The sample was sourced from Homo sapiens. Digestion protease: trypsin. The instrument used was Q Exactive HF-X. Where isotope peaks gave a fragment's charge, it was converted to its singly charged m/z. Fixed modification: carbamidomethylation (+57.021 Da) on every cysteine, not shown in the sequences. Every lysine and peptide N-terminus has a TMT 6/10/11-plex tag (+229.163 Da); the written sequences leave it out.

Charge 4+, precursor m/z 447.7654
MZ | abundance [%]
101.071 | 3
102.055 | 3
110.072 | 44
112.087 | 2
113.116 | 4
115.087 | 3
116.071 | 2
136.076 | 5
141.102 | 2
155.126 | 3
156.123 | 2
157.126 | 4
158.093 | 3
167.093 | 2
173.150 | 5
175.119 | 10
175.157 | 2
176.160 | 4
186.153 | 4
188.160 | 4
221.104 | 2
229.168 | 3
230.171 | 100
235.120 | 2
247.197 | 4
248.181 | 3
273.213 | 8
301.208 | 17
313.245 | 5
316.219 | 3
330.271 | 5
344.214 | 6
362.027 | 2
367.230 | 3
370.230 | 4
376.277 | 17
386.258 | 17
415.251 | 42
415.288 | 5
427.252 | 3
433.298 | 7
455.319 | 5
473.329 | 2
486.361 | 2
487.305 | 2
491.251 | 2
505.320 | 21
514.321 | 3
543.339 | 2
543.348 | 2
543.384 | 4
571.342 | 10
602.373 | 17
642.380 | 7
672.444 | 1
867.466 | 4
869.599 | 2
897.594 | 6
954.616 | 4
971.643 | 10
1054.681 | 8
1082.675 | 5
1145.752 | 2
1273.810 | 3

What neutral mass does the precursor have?
1787.032 Da, the result of (m/z minus 1.00728) times 4.

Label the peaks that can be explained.
y1 = 376.277; y2 = 505.320; y3 = 642.380; b1 = 344.214; b2 = 491.251; y2-H2O = 487.305; b2-CH4SO = 427.252; b4-CH4SO = 897.594; b5-CH4SO = 954.616; b6-CH4SO = 1082.675; a1 = 316.219; KGQ internal = 543.348; imm. Q = 101.071; imm. E = 102.055; imm. H = 110.072; whole tag = 230.171

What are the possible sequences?
NM[Oxidation]LKGQHEK
Certainty: firm, 99%